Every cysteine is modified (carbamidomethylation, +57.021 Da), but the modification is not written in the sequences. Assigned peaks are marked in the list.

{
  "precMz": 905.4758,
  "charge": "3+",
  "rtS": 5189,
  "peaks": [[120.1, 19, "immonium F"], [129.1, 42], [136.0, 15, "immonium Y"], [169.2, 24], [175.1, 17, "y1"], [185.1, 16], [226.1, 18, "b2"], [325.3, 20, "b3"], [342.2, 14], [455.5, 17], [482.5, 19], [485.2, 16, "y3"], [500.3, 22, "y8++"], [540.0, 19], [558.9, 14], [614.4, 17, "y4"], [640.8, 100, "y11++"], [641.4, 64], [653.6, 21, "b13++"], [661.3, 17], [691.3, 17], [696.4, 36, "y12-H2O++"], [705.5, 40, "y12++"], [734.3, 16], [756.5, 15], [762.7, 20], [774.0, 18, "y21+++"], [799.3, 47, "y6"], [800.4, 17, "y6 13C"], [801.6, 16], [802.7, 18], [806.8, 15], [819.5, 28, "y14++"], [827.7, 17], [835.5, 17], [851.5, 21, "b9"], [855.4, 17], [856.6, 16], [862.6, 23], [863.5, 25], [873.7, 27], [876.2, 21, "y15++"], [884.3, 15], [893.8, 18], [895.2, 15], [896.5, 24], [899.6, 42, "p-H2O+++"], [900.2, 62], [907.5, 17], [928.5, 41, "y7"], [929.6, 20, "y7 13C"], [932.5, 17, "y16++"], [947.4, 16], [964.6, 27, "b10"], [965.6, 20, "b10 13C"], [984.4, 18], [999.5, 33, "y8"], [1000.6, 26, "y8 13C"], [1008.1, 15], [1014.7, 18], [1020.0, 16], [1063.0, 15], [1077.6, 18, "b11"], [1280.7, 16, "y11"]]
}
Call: KPVAGGPDELLLDEPALAEGKEYFR
Reliability: 99%
Competing matches: -
Mods: none; Mass error: +3.4 ppm; Explained intensity: 50%; Bonds covered: 14 of 24; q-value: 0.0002; Measured neutral mass: 2713.406 Da; Order not shown by the fragments: K1-P2, G5-E9, L12-D13, P15-L17, G20-K21, Y23-F24

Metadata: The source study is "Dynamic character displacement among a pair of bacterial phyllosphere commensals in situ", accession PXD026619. Organisms in this study: Rhizobium sp. Leaf68 and Sphingomonas sp. Leaf257. Digestion protease: trypsin. Fragmentation was carried out by HCD, with Orbitrap Fusion as the instrument. Fragment masses are of low resolution, good to about 0.5 m/z.